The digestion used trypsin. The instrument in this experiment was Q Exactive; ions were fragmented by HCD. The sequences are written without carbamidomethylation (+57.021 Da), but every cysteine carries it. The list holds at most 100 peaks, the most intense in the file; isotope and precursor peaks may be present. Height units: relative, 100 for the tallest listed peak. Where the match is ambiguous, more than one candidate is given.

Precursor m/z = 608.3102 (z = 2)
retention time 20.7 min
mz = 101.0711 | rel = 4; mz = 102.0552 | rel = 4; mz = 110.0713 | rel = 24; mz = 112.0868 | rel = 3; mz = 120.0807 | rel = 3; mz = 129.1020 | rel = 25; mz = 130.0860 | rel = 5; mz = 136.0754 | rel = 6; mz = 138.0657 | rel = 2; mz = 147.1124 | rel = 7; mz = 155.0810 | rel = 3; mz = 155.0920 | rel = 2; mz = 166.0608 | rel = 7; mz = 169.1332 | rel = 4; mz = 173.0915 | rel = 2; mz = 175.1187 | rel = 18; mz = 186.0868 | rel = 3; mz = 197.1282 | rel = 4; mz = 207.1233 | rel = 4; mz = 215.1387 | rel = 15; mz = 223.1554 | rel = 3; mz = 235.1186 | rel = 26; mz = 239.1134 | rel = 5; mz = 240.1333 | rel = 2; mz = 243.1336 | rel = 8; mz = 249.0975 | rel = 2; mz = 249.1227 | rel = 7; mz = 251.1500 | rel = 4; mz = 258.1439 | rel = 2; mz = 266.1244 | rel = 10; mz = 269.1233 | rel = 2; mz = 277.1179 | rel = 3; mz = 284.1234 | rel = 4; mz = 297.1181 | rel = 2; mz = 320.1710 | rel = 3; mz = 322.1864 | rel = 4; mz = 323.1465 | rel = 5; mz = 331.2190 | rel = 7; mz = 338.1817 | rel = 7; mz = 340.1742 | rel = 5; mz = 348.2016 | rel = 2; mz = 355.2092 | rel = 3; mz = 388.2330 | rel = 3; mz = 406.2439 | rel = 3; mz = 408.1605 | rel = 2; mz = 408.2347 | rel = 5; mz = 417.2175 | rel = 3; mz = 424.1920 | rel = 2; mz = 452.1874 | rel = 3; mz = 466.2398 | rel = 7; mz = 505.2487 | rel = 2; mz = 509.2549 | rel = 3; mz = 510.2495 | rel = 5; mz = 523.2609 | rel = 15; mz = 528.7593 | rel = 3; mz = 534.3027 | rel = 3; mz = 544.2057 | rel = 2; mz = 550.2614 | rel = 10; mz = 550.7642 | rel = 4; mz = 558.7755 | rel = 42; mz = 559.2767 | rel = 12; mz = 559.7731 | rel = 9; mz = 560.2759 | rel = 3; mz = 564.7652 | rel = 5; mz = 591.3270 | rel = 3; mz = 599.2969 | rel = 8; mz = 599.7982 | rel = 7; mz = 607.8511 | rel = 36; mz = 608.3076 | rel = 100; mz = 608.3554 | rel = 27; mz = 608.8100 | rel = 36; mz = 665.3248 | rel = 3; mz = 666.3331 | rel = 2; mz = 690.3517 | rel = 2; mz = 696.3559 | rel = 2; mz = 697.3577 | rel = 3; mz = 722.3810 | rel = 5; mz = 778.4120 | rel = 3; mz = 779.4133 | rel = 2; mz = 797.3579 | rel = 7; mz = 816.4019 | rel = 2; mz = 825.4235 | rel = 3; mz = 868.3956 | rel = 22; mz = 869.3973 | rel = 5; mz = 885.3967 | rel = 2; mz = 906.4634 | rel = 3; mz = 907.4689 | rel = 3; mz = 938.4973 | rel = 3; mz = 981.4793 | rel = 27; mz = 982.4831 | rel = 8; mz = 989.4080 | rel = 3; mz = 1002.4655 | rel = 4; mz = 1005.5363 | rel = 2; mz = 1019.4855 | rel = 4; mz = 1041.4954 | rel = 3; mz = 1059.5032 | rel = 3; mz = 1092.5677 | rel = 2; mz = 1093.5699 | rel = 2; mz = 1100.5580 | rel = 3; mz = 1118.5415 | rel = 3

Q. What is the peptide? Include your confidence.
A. VPGEMEIERR [98%]

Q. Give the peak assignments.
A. 175.1187 is y1, 331.2190 is y2, 417.2175 is y6++, 1019.4855 is y8, 510.2495 is y8++, 558.7755 is y9++, 197.1282 is b2, 885.3967 is b8, 1041.4954 is b9, 816.4019 is y6-NH3, 1002.4655 is y8-NH3, 550.2614 is y9-NH3++, 169.1332 is a2, 608.3076 is precursor++, 284.1234 is int PGE, 544.2057 is int PGEME, 102.0552 is immonium E, 112.0868 is immonium R-NH3, 550.7642 is y9-NH3++ iso1, 559.2767 is y9++ iso1, 559.7731 is y9++ iso2, 560.2759 is y9++ iso3, 608.8100 is precursor++ iso1

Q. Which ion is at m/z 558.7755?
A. The ion observed at m/z 558.7755 is y9++. It represents the last 9 residues (PGEMEIERR), charge 2+.

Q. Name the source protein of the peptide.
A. Cytoglobin (CYGB, Q8WWM9), residues 4 to 13.